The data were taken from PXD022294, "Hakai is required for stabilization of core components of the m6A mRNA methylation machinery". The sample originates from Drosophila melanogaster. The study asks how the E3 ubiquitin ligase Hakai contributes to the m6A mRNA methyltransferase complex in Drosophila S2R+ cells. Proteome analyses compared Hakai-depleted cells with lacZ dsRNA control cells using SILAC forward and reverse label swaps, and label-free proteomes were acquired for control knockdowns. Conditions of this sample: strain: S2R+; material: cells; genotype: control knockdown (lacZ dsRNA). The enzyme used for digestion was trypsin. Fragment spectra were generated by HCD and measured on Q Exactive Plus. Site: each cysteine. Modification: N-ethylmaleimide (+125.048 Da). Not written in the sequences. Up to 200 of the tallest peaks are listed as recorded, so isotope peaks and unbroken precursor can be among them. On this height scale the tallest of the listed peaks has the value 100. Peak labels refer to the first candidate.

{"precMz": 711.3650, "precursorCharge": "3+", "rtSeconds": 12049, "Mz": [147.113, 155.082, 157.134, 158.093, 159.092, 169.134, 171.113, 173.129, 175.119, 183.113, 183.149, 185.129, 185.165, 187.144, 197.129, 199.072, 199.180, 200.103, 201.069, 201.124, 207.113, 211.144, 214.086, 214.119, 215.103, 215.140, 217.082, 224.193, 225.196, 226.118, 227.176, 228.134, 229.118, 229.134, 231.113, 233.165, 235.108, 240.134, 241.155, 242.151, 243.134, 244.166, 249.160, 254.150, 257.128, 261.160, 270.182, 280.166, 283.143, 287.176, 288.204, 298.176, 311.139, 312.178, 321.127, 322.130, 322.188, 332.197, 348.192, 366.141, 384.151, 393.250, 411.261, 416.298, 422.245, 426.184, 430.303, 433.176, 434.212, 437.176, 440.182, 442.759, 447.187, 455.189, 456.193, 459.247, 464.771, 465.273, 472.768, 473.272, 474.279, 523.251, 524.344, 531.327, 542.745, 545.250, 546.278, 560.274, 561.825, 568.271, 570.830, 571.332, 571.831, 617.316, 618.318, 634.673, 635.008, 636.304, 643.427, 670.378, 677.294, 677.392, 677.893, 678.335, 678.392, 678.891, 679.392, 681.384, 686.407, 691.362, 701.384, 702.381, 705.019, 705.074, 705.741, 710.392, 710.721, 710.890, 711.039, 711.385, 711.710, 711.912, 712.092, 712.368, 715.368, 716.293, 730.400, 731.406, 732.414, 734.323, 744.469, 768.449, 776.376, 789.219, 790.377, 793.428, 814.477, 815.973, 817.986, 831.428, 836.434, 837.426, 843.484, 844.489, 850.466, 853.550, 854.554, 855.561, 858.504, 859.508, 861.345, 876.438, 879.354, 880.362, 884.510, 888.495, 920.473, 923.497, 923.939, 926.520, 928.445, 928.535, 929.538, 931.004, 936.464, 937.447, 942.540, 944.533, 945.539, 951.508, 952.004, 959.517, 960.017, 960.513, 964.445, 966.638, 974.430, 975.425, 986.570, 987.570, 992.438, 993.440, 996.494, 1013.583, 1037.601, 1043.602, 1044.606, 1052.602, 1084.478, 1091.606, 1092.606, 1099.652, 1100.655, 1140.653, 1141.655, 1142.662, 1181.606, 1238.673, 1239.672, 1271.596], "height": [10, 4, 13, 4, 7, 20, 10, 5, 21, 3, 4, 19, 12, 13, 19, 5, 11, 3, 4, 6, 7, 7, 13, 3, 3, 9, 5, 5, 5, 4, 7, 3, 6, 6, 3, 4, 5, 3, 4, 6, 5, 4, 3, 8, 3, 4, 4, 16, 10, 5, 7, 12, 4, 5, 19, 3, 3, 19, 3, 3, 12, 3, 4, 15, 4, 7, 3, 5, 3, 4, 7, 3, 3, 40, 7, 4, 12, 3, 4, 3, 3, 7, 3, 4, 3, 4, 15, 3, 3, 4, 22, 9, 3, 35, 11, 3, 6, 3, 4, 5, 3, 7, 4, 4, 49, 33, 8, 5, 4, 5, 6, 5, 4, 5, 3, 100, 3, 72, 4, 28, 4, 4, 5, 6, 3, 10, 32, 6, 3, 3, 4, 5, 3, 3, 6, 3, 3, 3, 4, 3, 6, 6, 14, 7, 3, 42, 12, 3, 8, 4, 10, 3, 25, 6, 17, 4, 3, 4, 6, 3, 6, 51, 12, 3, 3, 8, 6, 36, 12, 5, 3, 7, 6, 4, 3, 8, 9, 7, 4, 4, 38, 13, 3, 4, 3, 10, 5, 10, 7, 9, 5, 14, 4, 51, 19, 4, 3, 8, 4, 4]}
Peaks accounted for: 158.093 y1-NH3 | 171.113 b1 | 175.119 y1 | 254.150 b2-CH4SO | 280.166 int PVT-H2O | 298.176 int PVT | 312.178 y2 | 411.261 int IPVT | 422.245 y7^2 | 433.176 b3 | 440.182 b7^2 | 447.187 int PEGY | 459.247 y3 | 472.768 y8^2 | 473.272 int YIPV | 524.344 int PVTLI | 545.250 b9^2 | 546.278 y4 | 560.274 int PEGYI | 561.825 y10-H2O^2 | 570.830 y10^2 | 571.332 y10^2+i | 571.831 y10^2+2i | 617.316 y5 | 618.318 y5+i | 636.304 b11-H2O^2 | 716.293 b6 | 730.400 y6 | 731.406 y6+i | 732.414 y6+2i | 793.428 y14-NH3^2 | 837.426 b15^2 | 843.484 y7 | 844.489 y7+i | 850.466 y15^2 | 861.345 b7-H2O | 879.354 b7 | 880.362 b7+i | 926.520 y8-H2O | 928.445 b8-CH4SO | 944.533 y8 | 945.539 y8+i | 964.445 a8 | 974.430 b8-H2O | 992.438 b8 | 993.440 b8+i | 1043.602 y9 | 1044.606 y9+i | 1140.653 y10 | 1141.655 y10+i | 1142.662 y10+2i | 1271.596 b11-H2O
Likeliest peptide: [Acetyl]-KM[Oxidation]DPEGYIPVTLIASFHR
Certainty: strong
Close rivals: none close
PTMs: acetylation on the N-terminus and oxidation on M2; Mass error: -1.9 ppm; Explained intensity: 31%; Residues the ladder does not order: M2-D3, P4-G6